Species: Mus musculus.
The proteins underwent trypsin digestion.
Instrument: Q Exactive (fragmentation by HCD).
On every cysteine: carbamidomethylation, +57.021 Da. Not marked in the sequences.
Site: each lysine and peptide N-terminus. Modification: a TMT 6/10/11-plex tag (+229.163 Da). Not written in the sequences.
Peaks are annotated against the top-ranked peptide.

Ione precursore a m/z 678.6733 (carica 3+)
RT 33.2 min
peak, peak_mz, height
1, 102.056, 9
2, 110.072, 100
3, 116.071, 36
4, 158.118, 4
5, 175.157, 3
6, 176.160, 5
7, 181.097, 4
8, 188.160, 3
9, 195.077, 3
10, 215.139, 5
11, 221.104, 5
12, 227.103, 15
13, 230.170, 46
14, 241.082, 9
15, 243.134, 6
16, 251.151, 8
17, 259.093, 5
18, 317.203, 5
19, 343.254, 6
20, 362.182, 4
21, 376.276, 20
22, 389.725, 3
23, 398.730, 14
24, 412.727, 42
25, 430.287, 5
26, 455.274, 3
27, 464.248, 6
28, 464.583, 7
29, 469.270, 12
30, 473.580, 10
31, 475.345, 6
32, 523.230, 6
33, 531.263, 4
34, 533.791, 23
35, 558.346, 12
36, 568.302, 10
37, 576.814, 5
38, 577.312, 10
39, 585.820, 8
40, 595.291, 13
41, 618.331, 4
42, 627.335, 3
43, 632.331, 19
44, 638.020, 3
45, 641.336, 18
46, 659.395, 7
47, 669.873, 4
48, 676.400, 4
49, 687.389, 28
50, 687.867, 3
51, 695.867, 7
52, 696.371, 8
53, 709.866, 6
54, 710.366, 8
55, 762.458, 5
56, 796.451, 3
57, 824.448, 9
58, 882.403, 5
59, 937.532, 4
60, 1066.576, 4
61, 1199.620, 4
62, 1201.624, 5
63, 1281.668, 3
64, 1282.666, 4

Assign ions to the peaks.
102.056: imm(E) | 110.072: imm(H) | 116.071: y1 | 215.139: internal LE-CO | 227.103: y2-H2O | 230.170: whole tag | 241.082: internal EE-H2O | 243.134: internal LE | 251.151: internal HL | 259.093: internal EE | 343.254: b1 | 412.727: b5++ | 430.287: b2 | 469.270: b6++ | 533.791: b7++ | 558.346: b3 | 568.302: b8-H2O++ | 577.312: b8++ | 632.331: b9-H2O++ | 641.336: b9++ | 659.395: a4 | 687.389: b4 | 709.866: b10++ | 710.366: b10++ M+1 | 796.451: a5 | 824.448: b5 | 937.532: b6 | 1066.576: b7 | 1281.668: b9 | 1282.666: b9 M+1

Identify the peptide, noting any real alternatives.
1. LSQEHLESQHLEEEP, probability 99%

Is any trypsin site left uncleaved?
Count: 0.

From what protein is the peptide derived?
von Hippel-Lindau disease tumor suppressor (Vhl, P40338), residues 167 to 181.

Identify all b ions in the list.
b1, b2, b3, b4, b5, b6, b7, b8, b9 and b10.

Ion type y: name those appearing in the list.
y1.